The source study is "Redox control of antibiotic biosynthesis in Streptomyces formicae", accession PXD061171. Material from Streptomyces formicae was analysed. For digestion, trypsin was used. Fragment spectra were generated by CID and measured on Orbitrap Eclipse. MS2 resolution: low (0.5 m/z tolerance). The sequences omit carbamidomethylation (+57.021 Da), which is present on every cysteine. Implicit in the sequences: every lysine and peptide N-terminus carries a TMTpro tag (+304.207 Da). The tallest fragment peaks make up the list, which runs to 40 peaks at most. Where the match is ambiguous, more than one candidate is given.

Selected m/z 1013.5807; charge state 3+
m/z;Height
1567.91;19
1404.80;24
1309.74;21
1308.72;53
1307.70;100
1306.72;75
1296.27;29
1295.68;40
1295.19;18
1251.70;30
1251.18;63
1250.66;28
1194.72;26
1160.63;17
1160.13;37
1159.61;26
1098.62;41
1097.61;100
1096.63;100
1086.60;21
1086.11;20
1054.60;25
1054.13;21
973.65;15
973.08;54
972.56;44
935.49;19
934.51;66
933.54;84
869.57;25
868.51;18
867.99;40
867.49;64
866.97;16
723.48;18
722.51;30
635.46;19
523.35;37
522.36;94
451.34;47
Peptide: ISEAEVYPLPGPLDLTGLFSIAK
Reliability: high
Could also be: none
Modifications: only the fixed ones
Elemental formula: C130[13C]14H230N26[15N]4O40
Monoisotopic mass: 3037.7237 Da
Precursor error: -1.1 ppm
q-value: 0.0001
From protein: Polyphosphate kinase (ppk, A0A291QBH5)
Location: 370-392
Taxon: Streptomyces formicae
Labelled peaks:
451.34  y1
522.36  y2
523.35  y2+i
635.46  y3
722.51  y4
723.48  y4+i
867.49  y14^2
869.57  y5
933.54  b6
972.56  y16^2
1096.63  b7
1159.61  b19^2
1250.66  b21-H2O^2 or b21-NH3^2
1295.19  b22^2
1306.72  b9